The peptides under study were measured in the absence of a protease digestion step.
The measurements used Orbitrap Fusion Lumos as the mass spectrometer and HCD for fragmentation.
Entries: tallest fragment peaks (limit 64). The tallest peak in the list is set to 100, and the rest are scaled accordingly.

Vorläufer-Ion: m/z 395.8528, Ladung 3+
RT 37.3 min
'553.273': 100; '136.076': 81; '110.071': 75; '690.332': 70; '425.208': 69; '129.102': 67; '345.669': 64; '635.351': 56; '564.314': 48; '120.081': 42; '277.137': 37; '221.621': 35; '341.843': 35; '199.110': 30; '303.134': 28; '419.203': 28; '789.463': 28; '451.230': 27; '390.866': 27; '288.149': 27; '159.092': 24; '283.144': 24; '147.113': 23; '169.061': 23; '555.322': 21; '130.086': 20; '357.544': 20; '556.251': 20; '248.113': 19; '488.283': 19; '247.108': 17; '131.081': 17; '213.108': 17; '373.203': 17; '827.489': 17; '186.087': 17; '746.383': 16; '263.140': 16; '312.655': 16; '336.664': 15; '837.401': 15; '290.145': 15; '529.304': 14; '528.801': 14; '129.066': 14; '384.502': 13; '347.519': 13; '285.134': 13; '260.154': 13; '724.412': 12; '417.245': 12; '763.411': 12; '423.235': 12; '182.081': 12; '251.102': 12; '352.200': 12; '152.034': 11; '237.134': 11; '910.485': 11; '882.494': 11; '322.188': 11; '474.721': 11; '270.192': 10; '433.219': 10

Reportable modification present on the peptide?
No, none.

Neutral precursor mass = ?
The m/z less the proton mass (1.00728), all multiplied by 3, is 1184.537 Da.

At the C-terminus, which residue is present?
Tyrosine [Y].

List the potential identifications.
GQYFHSRQY - 0.99

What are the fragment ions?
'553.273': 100 y4+; '136.076': 81 imm Y; '110.071': 75 imm H; '690.332': 70 y5+; '425.208': 69 unassigned; '129.102': 67 unassigned; '345.669': 64 y5++; '635.351': 56 unassigned; '564.314': 48 unassigned; '120.081': 42 imm F; '277.137': 37 y4++; '221.621': 35 unassigned; '341.843': 35 unassigned; '199.110': 30 unassigned; '303.134': 28 unassigned; '419.203': 28 y6++; '789.463': 28 unassigned; '451.230': 27 unassigned; '390.866': 27 unassigned; '288.149': 27 unassigned; '159.092': 24 unassigned; '283.144': 24 unassigned; '147.113': 23 unassigned; '169.061': 23 b2-NH3+; '555.322': 21 unassigned; '130.086': 20 unassigned; '357.544': 20 unassigned; '556.251': 20 y8-NH3++; '248.113': 19 unassigned; '488.283': 19 unassigned; '247.108': 17 unassigned; '131.081': 17 unassigned; '213.108': 17 unassigned; '373.203': 17 unassigned; '827.489': 17 unassigned; '186.087': 17 b2+; '746.383': 16 unassigned; '263.140': 16 unassigned; '312.655': 16 unassigned; '336.664': 15 y5-H2O++; '837.401': 15 y6+; '290.145': 15 unassigned; '529.304': 14 unassigned; '528.801': 14 unassigned; '129.066': 14 unassigned; '384.502': 13 unassigned; '347.519': 13 unassigned; '285.134': 13 unassigned; '260.154': 13 unassigned; '724.412': 12 unassigned; '417.245': 12 unassigned; '763.411': 12 unassigned; '423.235': 12 unassigned; '182.081': 12 y1+; '251.102': 12 unassigned; '352.200': 12 unassigned; '152.034': 11 unassigned; '237.134': 11 unassigned; '910.485': 11 unassigned; '882.494': 11 unassigned; '322.188': 11 unassigned; '474.721': 11 unassigned; '270.192': 10 unassigned; '433.219': 10 unassigned

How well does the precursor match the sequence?
The m/z should be 395.8527 in theory, so the error is +0.2 ppm.

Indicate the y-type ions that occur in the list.
y1, y4, y5 and y6.